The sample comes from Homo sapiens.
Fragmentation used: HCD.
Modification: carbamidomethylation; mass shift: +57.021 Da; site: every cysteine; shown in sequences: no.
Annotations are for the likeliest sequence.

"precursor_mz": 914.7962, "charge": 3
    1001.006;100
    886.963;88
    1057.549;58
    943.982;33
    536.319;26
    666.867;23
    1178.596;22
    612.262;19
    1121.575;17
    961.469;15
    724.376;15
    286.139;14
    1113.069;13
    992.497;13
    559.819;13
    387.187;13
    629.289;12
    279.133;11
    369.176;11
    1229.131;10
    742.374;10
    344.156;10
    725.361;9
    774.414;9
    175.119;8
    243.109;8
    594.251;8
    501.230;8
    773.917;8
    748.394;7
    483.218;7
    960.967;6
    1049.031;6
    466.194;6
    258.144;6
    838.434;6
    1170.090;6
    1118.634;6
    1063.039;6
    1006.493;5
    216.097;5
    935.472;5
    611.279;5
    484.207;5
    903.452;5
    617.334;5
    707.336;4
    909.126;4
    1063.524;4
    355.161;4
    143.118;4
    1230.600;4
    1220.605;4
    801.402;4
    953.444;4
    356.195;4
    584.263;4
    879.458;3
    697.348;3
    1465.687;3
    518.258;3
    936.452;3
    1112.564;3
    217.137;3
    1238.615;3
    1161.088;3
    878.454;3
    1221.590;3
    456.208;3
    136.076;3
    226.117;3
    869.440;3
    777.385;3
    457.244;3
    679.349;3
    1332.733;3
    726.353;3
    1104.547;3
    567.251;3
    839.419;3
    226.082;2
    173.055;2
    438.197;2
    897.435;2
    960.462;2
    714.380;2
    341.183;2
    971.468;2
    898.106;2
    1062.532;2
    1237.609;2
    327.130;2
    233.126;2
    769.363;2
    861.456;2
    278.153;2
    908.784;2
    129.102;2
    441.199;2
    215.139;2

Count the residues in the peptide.
It has 24 residues.

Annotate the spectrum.
175.12: y1; 536.32: y4; 748.39: y6; 1118.63: y9; 559.82: y9++; 617.33: y10++; 1332.73: y11; 666.87: y11++; 724.38: y12++; 773.92: y13++; 838.43: y14++; 886.96: y15++; 943.98: y16++; 1001.01: y17++; 1057.55: y18++; 1121.58: y19++; 1178.60: y20++; 1229.13: y21++; 173.06: b2; 286.14: b3; 387.19: b4; 501.23: b5; 629.29: b6; 742.37: b7; 878.45: y15-NH3++; 935.47: y16-NH3++; 992.50: y17-NH3++; 1049.03: y18-NH3++; 1112.56: y19-H2O++; 1113.07: y19-NH3++; 1170.09: y20-NH3++; 1220.61: y21-NH3++; 369.18: b4-H2O; 483.22: b5-H2O; 484.21: b5-NH3; 611.28: b6-H2O; 612.26: b6-NH3; 258.14: a3; 714.38: a7; 908.78: precursor-H2O+++; 909.13: precursor-NH3+++; 215.14: internal-LT; 216.10: internal-TN; 243.11: internal-NQ; 344.16: internal-TNQ; 356.20: internal-NQI; 441.20: internal-PEVD; 457.24: internal-LTNQ; 774.41: y13++ isotope

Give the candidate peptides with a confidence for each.
DGLTNQINNPEVDVDITRPDTFIR [99%]

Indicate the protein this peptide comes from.
Glypican-6 (GPC6, Q9Y625), residues 438 to 461.